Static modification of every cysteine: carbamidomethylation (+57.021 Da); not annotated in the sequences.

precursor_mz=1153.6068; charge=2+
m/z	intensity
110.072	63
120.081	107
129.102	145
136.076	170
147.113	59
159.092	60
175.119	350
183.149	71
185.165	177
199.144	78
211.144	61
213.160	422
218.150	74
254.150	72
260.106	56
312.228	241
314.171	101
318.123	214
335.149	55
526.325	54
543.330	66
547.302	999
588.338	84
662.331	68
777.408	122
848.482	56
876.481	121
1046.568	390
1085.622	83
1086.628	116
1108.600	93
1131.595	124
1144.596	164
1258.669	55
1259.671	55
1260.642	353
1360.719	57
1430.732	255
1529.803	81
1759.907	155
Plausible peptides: {"LTGMAFRVPTADVSVVDLVCR": "fairly high, 90%"}
Modifications: only the fixed ones
Formula: C100H168N28O30S2
Monoisotopic mass: 2305.1923 Da
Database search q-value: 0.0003
Measured neutral mass: 2305.199 Da
Annotated peaks: imm. F at 120.08, y1 at 175.12, internal LV-28 at 185.17, internal VV at 199.14, internal LV at 213.16, b3-18 at 254.15, internal VC at 260.11, internal VVD at 314.17, y2-17 at 318.12, y2 at 335.15, y4 at 547.30, y5 at 662.33, b7 at 777.41, a8 at 848.48, b8 at 876.48, y9 at 1046.57, parent-18(2+) at 1144.60, b12 at 1260.64, y13 at 1430.73, y14 at 1529.80, b17 at 1759.91

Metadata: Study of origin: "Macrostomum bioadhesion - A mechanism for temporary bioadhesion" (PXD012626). Sampled organism(s): Macrostomum lignano. Conditions of this sample: strain: DV1. Enzyme used for proteolysis: trypsin. Setup: Q Exactive, HCD.